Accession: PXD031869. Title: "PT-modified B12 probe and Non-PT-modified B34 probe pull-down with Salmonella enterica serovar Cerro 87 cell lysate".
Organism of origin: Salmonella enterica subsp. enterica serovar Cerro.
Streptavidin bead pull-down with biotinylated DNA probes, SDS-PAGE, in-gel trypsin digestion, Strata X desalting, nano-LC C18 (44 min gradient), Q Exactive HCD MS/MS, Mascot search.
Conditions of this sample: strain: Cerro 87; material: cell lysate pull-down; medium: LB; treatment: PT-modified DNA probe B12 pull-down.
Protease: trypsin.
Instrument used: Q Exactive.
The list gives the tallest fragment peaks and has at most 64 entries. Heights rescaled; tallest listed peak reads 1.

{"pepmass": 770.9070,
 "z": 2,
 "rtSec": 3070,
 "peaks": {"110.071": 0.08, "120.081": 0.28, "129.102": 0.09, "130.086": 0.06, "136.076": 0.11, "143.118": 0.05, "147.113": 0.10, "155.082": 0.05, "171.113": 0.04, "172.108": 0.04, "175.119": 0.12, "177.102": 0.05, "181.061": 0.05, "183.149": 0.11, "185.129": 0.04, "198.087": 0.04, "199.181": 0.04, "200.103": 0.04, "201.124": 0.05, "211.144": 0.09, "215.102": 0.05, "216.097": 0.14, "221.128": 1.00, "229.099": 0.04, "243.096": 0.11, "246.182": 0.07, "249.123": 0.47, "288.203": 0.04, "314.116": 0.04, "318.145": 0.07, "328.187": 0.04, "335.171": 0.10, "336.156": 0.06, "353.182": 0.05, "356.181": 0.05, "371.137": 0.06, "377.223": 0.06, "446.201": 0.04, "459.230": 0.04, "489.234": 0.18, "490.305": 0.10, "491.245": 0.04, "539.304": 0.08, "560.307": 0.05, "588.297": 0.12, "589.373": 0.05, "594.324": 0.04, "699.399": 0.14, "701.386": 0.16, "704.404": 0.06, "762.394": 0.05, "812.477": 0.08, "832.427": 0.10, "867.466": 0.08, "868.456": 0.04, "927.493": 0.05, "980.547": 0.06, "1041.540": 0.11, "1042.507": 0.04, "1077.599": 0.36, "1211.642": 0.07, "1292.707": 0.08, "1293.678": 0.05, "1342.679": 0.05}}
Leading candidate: TFSQPLYDVLMVK [0.99]
PTMs: none | Chemical formula: C72H113N15O20S | Theoretical neutral mass: 1539.8007 Da | Mass error: -0.8 ppm | Backbone bonds with an ion: 11 of 12 | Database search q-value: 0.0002 | Neutral mass: 1539.799 Da | Order not fixed by the main ion series: T1-F2
Peak assignments:
120.081 → imm. F
129.102 → y1-H2O+
130.086 → y1-NH3+
136.076 → imm. Y
147.113 → y1+
183.149 → int. PL-CO
198.087 → int. SQ-H2O
211.144 → int. PL
215.102 → int. DV
216.097 → int. SQ
221.128 → a2+
246.182 → y2+
249.123 → b2+
318.145 → b3-H2O+
328.187 → int. DVL
336.156 → b3+
377.223 → y3+
446.201 → b4-H2O+
459.230 → int. DVLM
489.234 → int. PLYD
490.305 → y4+
539.304 → y9++
589.373 → y5+
594.324 → y10-H2O++
701.386 → int. PLYDVL
704.404 → y6+
762.394 → p-NH3++
867.466 → y7+
980.547 → y8+
1077.599 → y9+